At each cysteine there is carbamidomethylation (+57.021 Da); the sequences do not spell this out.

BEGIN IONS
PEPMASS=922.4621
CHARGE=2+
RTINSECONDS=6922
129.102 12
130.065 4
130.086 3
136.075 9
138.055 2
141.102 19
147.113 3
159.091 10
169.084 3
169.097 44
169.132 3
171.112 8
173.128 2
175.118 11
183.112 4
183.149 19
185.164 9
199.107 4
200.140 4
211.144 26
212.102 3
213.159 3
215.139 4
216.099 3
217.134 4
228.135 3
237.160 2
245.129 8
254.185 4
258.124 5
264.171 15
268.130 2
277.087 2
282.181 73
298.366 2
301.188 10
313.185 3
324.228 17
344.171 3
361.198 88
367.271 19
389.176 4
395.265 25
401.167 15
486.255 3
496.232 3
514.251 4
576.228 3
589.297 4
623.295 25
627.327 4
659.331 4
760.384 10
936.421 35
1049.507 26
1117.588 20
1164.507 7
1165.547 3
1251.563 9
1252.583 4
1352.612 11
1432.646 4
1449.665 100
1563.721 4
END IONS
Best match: APILPTSDLPTDFDWR
Estimated confidence: very high, 99%
Mods: none
Theoretical neutral mass: 1842.9152 Da
Mass error: -3.0 ppm
Backbone bonds with an ion: 10 of 15
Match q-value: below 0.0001
Protein: Cysteine proteinase (LOC100779565, I1JT65)
Organism: Glycine max
Observed mass: 1842.910 Da
Fragment assignments: a2 141.102, W immonium 159.091, b2 169.097, internal PT-28 171.112, y1 175.118, internal PI-28 183.149, internal PT 199.107, internal PI 211.144, a3 254.185, b3-18 264.171, b3 282.181, internal PIL 324.228, y2-17 344.171, y2 361.198, a4 367.271, b4 395.265, internal PTSD 401.167, internal PTSDL 514.251, internal PTDFD 576.228, y4 623.295, y7 936.421, y8 1049.507, y10 1251.563, y11 1352.612, y12-17 1432.646, y12 1449.665

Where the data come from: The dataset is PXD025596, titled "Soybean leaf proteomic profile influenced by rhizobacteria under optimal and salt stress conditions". Origin (species): Glycine max. Sample conditions: material: leaf; setting: growth chamber, vermiculite; time: 28 days after planting. Proteins were digested with trypsin. Acquisition was done on Q Exactive HF.